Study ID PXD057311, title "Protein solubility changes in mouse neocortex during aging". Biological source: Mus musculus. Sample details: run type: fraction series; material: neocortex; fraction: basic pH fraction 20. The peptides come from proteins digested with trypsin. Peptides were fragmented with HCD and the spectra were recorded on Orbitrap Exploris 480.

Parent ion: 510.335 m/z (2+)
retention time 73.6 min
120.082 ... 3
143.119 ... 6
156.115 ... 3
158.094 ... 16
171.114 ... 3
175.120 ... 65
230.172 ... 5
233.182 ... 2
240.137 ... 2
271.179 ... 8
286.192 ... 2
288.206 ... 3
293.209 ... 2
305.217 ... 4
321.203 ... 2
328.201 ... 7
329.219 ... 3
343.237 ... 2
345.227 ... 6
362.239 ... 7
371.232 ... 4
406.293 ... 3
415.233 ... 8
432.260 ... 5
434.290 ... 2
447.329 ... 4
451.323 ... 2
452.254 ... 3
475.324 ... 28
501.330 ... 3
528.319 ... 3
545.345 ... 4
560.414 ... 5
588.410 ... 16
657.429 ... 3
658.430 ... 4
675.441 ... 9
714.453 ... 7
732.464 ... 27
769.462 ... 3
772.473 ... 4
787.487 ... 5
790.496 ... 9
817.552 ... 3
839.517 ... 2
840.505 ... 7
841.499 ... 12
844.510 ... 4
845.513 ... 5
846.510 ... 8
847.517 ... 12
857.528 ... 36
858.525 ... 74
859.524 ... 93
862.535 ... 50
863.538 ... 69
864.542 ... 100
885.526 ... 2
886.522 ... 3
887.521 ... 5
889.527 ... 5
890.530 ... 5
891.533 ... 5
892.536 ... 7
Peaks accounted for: 158.094 (y_1-NH3), 175.120 (y_1), 271.179 (y_2-NH3), 288.206 (y_2), 305.217 (cleaved tag), 321.203 (y_6-NH3++), 328.201 (y_3-NH3), 345.227 (y_3), 362.239 (b_1), 371.232 (LLSG internal), 415.233 (y_4-NH3), 432.260 (y_4), 447.329 (a_2), 475.324 (b_2), 501.330 (precursor-H2O++), 528.319 (y_5-NH3), 545.345 (y_5), 560.414 (a_3), 588.410 (b_3), 657.429 (b_4-H2O), 658.430 (y_6), 675.441 (b_4), 714.453 (b_5-H2O), 732.464 (b_5)
Peptide call: [TMTpro]-GLLSGLR, probability 0.99
Mods: a TMTpro tag on the N-terminus; Formula: C39[13C]7H83N11[15N]2O12; Calculated mass: 1018.6460 Da; Explained intensity: 30%; Cleavages seen: 6 of 6; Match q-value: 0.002; Measured neutral mass: 1018.655 Da